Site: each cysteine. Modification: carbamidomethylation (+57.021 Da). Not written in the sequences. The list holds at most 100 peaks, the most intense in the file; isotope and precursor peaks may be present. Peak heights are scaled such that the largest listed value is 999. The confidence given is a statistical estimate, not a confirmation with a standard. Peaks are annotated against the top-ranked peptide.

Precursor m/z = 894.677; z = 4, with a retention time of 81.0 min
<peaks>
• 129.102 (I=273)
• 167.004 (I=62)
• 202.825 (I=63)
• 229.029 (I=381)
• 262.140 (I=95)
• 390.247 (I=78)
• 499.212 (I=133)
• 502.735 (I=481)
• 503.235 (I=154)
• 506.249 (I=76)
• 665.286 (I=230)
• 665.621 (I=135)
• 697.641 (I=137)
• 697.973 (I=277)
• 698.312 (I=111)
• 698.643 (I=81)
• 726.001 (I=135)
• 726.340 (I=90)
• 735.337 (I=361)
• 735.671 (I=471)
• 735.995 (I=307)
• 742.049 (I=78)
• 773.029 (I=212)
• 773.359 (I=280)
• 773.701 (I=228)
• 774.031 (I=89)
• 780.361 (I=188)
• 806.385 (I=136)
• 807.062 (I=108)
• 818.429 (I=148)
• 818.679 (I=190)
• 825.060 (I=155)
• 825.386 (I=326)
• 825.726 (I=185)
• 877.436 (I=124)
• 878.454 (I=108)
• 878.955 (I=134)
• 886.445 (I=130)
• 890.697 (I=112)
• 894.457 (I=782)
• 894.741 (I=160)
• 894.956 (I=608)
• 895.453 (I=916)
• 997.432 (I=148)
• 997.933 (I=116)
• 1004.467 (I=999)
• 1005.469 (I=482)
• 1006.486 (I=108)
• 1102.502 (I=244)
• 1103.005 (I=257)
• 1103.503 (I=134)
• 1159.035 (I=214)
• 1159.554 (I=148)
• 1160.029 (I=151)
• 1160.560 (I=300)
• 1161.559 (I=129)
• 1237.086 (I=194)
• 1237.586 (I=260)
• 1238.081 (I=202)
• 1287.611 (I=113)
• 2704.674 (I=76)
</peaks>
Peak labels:
262.14 y2+
499.21 internal-PASEN
502.74 y9++
503.24 y9++ M+1
665.29 b17+++
665.62 b17+++ M+1
697.64 b18+++
697.97 b18+++ M+1
698.31 b18+++ M+2
698.64 b18+++ M+3
735.34 b19+++
735.67 b19+++ M+1
773.03 b20+++
773.36 b20+++ M+1
825.06 b22+++
997.43 b17++
997.93 b17++ M+1
1004.47 y9+
1005.47 y9+ M+1
1102.50 b19++
1103.01 b19++ M+1
1103.50 b19++ M+2
1159.04 b20++
1160.56 y11+
1161.56 y11+ M+1
1237.09 b22++
1237.59 b22++ M+1
1238.08 b22++ M+2
Sequence: KAASDLM(+15.99)SYCEQHARNDPLLVGVPASENPFKD 90%
Elemental formula: C153H239N43O52S2
Calculated mass: 3574.6821 Da
Intensity explained: 51%
Cleavages seen: 8 of 31
From protein: Guanine nucleotide-binding protein G(I)/G(S)/G(O) subunit gamma-7 (GNG7, O60262)
Protein positions: 30-61
Protein's organism: Homo sapiens
Measured neutral mass: 3574.679 Da

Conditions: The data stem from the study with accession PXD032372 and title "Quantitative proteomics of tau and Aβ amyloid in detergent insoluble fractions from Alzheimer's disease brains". Sample source (organism): Homo sapiens. Experimental condition: material: frontal cortex; clinical group: Alzheimer's disease. Protein cleavage by Lys-N. The measurements used Orbitrap Eclipse as the mass spectrometer and HCD for fragmentation.